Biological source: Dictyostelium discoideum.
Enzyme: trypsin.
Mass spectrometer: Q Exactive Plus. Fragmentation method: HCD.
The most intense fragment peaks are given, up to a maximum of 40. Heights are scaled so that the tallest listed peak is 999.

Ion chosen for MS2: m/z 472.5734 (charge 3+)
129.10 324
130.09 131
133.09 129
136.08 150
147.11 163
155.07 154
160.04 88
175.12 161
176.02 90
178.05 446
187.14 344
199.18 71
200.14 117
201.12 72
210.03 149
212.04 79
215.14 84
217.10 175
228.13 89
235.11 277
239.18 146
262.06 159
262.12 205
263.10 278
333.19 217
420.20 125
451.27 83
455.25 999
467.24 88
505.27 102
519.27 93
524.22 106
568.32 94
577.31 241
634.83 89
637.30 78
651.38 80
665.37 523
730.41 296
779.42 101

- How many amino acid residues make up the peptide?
  It contains 12 residues.

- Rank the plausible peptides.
  FDFNINPGQHVK (prob. 0.99)

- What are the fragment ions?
  147.11: y1, 568.32: y5, 665.37: y6, 333.19: y6++, 779.42: y7, 577.31: y10++, 634.83: y11++, 263.10: b2, 524.22: b4, 637.30: b5, 129.10: y1-H2O, 130.09: y1-NH3, 235.11: a2, 420.20: internal-PGQH, 519.27: internal-PGQHV

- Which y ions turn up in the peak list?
  y1, y5, y6, y7, y10 and y11.

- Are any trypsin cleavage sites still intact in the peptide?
  Count: 0.

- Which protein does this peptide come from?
  phosphatidylserine decarboxylase (DDB_G0276503, C7FZZ8), residues 379 to 390.